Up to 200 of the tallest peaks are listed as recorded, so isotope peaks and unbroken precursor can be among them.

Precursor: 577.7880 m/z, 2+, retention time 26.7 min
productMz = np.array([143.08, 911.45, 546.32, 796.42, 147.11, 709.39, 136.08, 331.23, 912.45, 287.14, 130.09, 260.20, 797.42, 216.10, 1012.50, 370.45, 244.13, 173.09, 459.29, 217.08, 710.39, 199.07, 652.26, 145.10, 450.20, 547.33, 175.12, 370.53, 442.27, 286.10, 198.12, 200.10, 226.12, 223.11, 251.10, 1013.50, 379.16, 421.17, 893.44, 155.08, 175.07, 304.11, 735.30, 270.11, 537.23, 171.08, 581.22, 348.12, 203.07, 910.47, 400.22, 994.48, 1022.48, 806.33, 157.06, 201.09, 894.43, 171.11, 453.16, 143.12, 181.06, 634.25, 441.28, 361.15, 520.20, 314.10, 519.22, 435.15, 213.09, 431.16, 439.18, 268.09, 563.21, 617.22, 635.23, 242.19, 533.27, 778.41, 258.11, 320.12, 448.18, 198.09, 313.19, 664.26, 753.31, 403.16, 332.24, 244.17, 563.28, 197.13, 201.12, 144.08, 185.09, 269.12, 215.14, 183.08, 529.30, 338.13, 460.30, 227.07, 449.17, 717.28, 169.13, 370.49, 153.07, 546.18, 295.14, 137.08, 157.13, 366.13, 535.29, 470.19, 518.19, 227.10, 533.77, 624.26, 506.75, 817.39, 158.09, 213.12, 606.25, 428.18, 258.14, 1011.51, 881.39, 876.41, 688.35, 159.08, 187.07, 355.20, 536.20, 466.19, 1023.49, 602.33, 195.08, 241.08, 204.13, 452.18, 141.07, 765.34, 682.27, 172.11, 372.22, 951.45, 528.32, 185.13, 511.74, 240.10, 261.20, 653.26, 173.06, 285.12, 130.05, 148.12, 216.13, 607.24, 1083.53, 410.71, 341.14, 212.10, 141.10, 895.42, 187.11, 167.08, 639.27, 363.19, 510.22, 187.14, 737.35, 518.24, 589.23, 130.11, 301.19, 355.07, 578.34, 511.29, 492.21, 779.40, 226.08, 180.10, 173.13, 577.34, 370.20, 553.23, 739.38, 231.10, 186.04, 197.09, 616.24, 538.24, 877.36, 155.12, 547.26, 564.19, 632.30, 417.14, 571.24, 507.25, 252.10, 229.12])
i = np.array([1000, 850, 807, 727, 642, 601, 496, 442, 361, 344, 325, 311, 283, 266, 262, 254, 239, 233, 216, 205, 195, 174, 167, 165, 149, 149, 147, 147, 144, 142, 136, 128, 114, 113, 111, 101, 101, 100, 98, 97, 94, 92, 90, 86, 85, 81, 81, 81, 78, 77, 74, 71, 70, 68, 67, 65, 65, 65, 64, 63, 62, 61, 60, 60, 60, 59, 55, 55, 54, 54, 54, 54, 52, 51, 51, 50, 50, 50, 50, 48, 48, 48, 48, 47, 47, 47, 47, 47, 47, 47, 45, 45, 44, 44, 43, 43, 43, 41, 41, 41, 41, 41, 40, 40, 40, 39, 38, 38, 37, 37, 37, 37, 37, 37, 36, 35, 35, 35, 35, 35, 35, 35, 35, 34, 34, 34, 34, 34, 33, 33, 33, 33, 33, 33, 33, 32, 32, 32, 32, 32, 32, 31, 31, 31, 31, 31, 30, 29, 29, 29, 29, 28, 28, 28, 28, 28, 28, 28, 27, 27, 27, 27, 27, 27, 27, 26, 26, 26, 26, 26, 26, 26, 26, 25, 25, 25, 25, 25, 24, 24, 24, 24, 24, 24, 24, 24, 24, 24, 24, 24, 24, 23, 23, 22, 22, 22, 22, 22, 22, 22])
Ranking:
#1 AATN[Deamidated]SYSQALK 99%
PTMs: deamidation on N4
Monoisotopic mass: 1153.5615 Da
Precursor mass error: -0.1 ppm
Share of listed intensity explained: 69%
Protein: Protein unc-45 homolog B (UNC45B, Q8IWX7)
Order not shown by the fragments: none
Labelled peaks:
mz,ion
130.09,y1-NH3
136.08,immonium Y
137.08,immonium Y 13C
143.08,b2
144.08,b2 13C
145.10,int AT-CO
147.11,y1
148.12,y1 13C
155.08,int AT-H2O
157.13,int AL-CO
172.11,int QA-CO
173.09,int AT
175.07,int N[Deamidated]S-CO
185.13,int AL
198.09,int SQ-H2O
199.07,int TN[Deamidated]-H2O
200.10,int QA
203.07,int N[Deamidated]S
216.10,int SQ
216.13,a3
217.08,int TN[Deamidated]
223.11,int SY-CO
226.12,b3-H2O
242.19,y2-H2O
244.13,b3
251.10,int SY
260.20,y2
261.20,y2 13C
269.12,int SQA-H2O
286.10,int TN[Deamidated]S-H2O
287.14,int SQA
304.11,int TN[Deamidated]S
313.19,int QAL
320.12,int SYS-H2O
331.23,y3
332.24,y3 13C
338.13,int SYS
341.14,b4-H2O
348.12,int N[Deamidated]SY-H2O
355.20,y6++
361.15,int YSQ-H2O
366.13,int N[Deamidated]SY
379.16,int YSQ
400.22,int SQAL
428.18,b5-H2O
441.28,y4-H2O
442.27,y4-NH3
450.20,int YSQA
453.16,int N[Deamidated]SYS
459.29,y4
460.30,y4 13C
466.19,int SYSQ
506.75,y9++
507.25,y9++ 13C
528.32,y5-H2O
529.30,y5-NH3
533.27,y10-H2O++
533.77,y10-H2O++ 13C
546.32,y5
547.33,y5 13C
709.39,y6
710.39,y6 13C
778.41,y7-H2O
779.40,y7-NH3
796.42,y7
797.42,y7 13C
806.33,b8-H2O
877.36,b9-H2O
893.44,y8-H2O
911.45,y8
912.45,y8 13C
994.48,y9-H2O
1012.50,y9
1013.50,y9 13C
1083.53,y10

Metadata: Taxonomy: Homo sapiens. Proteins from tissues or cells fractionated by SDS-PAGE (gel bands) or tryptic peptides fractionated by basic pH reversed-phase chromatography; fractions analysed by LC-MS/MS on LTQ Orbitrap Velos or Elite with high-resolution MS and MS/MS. Experimental condition: clinical group: histologically normal; time: fetal; material: heart; extract: SDS-PAGE gel protein fractionation; method: gel fractionation, LTQ Orbitrap Velos; fraction: 10. Peptides were produced with trypsin as the protease. Fragmentation was done with HCD.